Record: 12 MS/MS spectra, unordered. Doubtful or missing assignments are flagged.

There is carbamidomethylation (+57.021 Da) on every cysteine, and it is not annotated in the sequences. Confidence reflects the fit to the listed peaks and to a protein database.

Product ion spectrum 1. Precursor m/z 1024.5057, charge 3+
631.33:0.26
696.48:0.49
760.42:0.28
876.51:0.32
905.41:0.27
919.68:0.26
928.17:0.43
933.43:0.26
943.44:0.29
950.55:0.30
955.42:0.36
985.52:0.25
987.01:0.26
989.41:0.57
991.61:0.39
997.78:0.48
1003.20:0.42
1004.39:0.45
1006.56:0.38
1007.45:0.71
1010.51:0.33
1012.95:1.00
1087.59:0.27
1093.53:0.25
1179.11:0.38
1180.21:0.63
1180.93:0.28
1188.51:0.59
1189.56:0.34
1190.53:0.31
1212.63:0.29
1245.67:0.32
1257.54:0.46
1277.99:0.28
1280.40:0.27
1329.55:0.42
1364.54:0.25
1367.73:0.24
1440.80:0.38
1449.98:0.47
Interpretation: QPIPFLPGDSINDSLLM[+15.9949]NDLDENTQLR
Assignment confidence: 60%
Competing matches: none of these, 40%
Assigned peaks:
y5: 631.33
y6: 760.42
y11: 1364.54
y17++: 1010.51
y21++: 1188.51
b6: 696.48
b17++: 928.17
b23++: 1277.99

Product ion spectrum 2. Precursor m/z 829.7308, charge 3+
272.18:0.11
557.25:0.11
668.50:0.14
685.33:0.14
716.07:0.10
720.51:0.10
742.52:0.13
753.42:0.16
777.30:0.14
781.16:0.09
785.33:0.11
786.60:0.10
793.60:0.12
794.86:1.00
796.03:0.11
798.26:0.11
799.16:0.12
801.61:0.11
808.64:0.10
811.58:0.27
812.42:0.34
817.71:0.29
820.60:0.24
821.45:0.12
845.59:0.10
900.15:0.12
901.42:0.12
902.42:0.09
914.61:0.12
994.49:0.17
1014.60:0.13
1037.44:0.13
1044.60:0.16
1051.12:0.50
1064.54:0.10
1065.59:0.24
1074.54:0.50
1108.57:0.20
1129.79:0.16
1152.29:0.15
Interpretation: VVLDESCSFDPDDPILQGLDPR
Assignment confidence: 90%
Assigned peaks:
y2: 272.18
y5: 557.25
y6: 685.33
y7: 798.26
y12++: 668.50
b9: 1037.44
b10: 1152.29
b15++: 845.59
b18++: 994.49
b19++: 1051.12
b20++: 1108.57
b7-H2O: 785.33

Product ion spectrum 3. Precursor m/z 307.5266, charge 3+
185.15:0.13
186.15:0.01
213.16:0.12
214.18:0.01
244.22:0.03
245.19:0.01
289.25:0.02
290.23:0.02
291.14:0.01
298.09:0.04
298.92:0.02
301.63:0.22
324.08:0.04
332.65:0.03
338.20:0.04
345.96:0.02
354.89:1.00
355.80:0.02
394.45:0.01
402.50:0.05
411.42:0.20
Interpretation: VLSPLHVR
Assignment confidence: 85%
Competing matches: none of these, 15%
Assigned peaks:
y6++: 354.89
b2: 213.16
a2: 185.15
y7++ or y3: 411.42
parent-H2O+++: 301.63

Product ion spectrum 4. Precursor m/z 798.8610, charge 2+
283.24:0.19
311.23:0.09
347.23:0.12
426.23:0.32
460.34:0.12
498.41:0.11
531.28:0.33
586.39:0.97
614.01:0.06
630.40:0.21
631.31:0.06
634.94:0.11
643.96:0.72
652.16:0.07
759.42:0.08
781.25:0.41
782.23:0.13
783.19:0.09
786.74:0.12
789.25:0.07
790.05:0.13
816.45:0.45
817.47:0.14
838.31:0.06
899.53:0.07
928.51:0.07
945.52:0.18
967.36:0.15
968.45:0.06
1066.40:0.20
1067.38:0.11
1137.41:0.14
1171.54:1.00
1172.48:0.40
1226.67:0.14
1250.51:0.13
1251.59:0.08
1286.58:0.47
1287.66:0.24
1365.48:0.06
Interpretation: FYDPEEGEVALDGR
Assignment confidence: 99%
Assigned peaks:
y3: 347.23
y4: 460.34
y5: 531.28
y6: 630.40
y7: 759.42
y8: 816.45
y9: 945.52
y11: 1171.54
y11++: 586.39
y12: 1286.58
y12++: 643.96
b2: 311.23
b3: 426.23
b5: 652.16
b6: 781.25
b7: 838.31
b8: 967.36
b9: 1066.40
b10: 1137.41
b11: 1250.51
b12: 1365.48
y9-NH3: 928.51
y12-H2O++: 634.94
a2: 283.24
parent-H2O++: 790.05
y6 M+1: 631.31
b6 M+1: 782.23
y8 M+1: 817.47
b8 M+1: 968.45
b9 M+1: 1067.38
y11 M+1: 1172.48
b11 M+1: 1251.59
y12 M+1: 1287.66

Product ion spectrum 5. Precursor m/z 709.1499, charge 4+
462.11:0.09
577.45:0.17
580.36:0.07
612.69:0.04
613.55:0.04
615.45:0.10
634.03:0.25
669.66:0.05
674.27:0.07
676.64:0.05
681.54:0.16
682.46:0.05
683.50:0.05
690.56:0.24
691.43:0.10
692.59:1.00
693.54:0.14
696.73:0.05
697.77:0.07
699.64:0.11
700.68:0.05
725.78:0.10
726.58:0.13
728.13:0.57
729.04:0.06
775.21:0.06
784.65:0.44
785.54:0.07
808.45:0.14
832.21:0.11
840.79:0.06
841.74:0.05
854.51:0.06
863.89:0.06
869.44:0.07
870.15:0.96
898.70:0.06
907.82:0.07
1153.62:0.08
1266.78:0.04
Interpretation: IINAVDVANKDLLAPITGITSVPSFHK
Assignment confidence: 90%
Assigned peaks:
y5: 615.45
y13++: 692.59
y13+++: 462.11
y14++: 728.13
y15++: 784.65
y17++: 898.70
y23+++: 808.45
y25+++: 870.15
y26+++: 907.82
b11: 1153.62
b11++: 577.45
b12: 1266.78
b12++: 634.03
b13++: 690.56
b13-H2O++: 681.54
b14++ or b7: 725.78
y24+++ or y16-H2O++: 832.21

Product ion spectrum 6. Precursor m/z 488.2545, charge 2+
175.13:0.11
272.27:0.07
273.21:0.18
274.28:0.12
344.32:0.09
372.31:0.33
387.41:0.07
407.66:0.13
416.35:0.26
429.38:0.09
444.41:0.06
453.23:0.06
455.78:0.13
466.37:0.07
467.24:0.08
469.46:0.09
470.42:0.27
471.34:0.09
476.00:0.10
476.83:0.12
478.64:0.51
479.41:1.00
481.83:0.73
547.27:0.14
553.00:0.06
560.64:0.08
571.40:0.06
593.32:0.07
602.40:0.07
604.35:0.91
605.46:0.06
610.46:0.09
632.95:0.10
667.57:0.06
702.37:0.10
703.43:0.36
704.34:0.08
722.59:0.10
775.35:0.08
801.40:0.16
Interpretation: GSQVGCLVR
Assignment confidence: 99%
Assigned peaks:
y1: 175.13
y3: 387.41
y4: 547.27
y5: 604.35
y6: 703.43
y7++: 416.35
b3: 273.21
b4: 372.31
b5: 429.38
b7: 702.37
b8: 801.40
b6-H2O: 571.40
parent-H2O++: 479.41
y5 M+1: 605.46
y6 M+1: 704.34

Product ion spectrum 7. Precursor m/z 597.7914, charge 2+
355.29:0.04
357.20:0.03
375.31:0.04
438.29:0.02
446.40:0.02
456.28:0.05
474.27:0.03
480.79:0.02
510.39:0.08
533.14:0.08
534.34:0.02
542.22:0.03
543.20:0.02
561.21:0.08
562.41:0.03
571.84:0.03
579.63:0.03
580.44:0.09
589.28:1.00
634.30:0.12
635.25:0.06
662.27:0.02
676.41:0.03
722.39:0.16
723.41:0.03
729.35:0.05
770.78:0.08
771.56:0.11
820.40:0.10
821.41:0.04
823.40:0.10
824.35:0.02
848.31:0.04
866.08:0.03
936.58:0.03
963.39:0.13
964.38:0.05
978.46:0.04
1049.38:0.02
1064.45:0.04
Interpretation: TDSAWTSASLR
Assignment confidence: 99%
Assigned peaks:
y3: 375.31
y6: 634.30
y7: 820.40
y9: 978.46
b5: 561.21
b6: 662.27
b5 M+1: 562.41
y6 M+1: 635.25
y7 M+1: 821.41

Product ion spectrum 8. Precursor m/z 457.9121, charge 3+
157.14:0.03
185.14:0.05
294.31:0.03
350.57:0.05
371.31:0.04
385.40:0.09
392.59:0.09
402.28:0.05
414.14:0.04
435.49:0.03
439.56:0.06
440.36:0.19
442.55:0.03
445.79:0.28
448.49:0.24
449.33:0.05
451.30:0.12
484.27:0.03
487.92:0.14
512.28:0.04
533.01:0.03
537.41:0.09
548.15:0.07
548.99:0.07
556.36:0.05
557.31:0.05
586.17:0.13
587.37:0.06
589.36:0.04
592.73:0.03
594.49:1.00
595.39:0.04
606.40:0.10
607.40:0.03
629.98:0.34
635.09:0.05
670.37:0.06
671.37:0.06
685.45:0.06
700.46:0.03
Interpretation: LANVFVNHCGLK
Assignment confidence: 99%
Assigned peaks:
y8++: 487.92
y9++: 537.41
y10++: 594.49
y11++: 629.98
b2: 185.14
b8++: 448.49
a2: 157.14

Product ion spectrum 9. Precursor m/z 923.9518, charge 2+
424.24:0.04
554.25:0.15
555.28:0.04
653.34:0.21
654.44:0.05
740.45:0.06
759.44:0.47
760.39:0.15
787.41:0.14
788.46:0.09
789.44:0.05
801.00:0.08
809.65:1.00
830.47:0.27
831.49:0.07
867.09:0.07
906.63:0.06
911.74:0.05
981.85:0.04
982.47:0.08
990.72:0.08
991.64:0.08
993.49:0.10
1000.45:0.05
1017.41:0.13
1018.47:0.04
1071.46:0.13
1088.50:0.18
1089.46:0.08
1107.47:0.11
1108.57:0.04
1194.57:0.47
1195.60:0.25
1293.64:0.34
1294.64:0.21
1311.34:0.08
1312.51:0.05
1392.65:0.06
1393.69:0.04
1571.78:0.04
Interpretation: NDPQVVSNYAPWTVEK
Assignment confidence: 99%
Assigned peaks:
y6: 759.44
y7: 830.47
y8: 993.49
y9: 1107.47
y10: 1194.57
y11: 1293.64
y12: 1392.65
y14++: 809.65
y15++: 867.09
b5: 554.25
b6: 653.34
b7: 740.45
b9: 1017.41
b10: 1088.50
b14: 1571.78
b9-NH3: 1000.45
b10-NH3: 1071.46
b5 M+1: 555.28
b6 M+1: 654.44
y6 M+1: 760.39
y7 M+1: 831.49
b9 M+1: 1018.47
b10 M+1: 1089.46
y9 M+1: 1108.57
y10 M+1: 1195.60
y11 M+1: 1294.64
y12 M+1: 1393.69

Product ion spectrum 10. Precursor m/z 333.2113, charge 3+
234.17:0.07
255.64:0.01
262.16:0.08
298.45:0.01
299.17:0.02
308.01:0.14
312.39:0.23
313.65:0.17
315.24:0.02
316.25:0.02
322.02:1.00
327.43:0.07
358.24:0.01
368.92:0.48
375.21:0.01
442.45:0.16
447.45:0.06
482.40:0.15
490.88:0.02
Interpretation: NFLLHLLK
Assignment confidence: 99%
Assigned peaks:
y5++: 312.39
y6++: 368.92
y7++: 442.45
b2: 262.16
b5++: 313.65
a2: 234.17
parent-H2O+++: 327.43

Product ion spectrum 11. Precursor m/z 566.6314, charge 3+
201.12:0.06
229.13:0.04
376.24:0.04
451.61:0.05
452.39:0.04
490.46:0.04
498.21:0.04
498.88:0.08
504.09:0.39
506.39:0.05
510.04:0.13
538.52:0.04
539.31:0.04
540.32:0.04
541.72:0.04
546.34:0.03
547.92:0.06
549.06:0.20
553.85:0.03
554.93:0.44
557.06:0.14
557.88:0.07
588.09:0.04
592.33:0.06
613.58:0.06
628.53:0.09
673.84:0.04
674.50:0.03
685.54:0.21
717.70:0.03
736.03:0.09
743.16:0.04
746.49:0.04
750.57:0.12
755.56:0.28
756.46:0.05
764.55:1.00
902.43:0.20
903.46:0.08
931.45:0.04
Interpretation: GLGTNEDAITHVITTR
Assignment confidence: 90%
Assigned peaks:
y4: 490.46
y9++: 506.39
y11++: 628.53
y12++: 685.54
y13++: 736.03
y14++: 764.55
y14+++: 510.04
y14-H2O++: 755.56
y14-H2O+++: 504.09
y10-H2O++ or b11++: 554.93

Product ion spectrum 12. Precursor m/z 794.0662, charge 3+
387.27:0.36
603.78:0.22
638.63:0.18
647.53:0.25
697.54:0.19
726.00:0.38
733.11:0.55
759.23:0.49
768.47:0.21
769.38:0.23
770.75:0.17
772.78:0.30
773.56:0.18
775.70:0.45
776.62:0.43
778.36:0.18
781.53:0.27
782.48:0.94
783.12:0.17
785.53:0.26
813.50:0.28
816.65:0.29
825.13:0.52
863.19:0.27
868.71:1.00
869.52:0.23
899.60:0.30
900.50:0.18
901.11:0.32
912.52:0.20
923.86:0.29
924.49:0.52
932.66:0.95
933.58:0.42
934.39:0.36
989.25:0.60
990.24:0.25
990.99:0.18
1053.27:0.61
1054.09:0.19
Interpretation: QFQIQSAIAESQHVFTPYSAK
Assignment confidence: 90%
Assigned peaks:
y7: 813.50
y8: 912.52
y12++: 697.54
y13++: 733.11
y15++: 825.13
y16++: 868.71
y17++: 932.66
y18++: 989.25
y19++: 1053.27
b7-H2O: 785.53
b16-H2O++ or b8-NH3: 899.60

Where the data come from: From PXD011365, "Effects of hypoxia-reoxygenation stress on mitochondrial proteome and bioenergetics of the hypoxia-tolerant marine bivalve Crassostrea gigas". Sample source (organism): Magallana gigas. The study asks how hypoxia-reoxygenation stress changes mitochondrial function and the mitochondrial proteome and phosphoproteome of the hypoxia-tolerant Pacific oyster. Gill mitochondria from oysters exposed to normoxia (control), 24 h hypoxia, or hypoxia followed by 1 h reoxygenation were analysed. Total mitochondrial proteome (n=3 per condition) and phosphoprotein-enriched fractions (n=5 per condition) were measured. The sample was digested using trypsin. Expect fragment mass errors of up to 0.5 m/z.